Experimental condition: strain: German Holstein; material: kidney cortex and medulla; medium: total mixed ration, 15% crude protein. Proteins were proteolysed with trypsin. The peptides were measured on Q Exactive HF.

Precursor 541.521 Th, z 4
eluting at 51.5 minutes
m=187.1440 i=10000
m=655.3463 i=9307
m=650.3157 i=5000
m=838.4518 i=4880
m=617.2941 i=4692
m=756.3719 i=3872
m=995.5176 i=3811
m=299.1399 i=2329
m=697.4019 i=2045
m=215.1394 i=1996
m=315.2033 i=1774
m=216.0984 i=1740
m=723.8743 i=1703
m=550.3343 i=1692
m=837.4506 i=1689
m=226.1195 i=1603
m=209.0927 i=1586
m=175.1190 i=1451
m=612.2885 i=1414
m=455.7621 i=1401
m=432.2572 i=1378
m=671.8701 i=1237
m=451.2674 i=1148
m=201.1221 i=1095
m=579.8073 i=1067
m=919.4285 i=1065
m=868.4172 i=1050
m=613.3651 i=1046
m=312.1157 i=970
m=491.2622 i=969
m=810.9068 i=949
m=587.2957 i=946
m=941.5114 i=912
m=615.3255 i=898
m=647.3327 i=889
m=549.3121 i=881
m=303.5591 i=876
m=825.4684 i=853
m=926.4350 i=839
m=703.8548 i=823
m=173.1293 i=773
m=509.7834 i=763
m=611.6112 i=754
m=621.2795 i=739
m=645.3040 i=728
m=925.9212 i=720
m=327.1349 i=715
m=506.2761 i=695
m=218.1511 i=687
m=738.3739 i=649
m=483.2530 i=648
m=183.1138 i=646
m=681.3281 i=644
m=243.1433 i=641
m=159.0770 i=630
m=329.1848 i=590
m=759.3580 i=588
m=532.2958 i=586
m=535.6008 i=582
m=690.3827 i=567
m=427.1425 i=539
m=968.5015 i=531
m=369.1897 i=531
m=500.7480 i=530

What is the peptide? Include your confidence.
TLVNDC[Propionamide]HPDRPPSLDSGLR
Confidence: near certain, 99%

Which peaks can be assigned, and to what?
175.1190 y1, 432.2572 y4, 941.5114 y9, 549.3121 y10^2+, 655.3463 y12^2+, 723.8743 y13^2+, 810.9068 y14^2+, 868.4172 y15^2+, 617.2941 y16^3+, 650.3157 y17^3+, 215.1394 b2, 187.1440 a2, 369.1897 int. PDR, 427.1425 int. DC[Propionamide]H

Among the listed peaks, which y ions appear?
y1, y4, y9, y10, y12, y13, y14, y15, y16 and y17.

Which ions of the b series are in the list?
b2.

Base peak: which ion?
m/z 187.1440 is a2: the first 2 residues (TL), charge 1+, minus CO.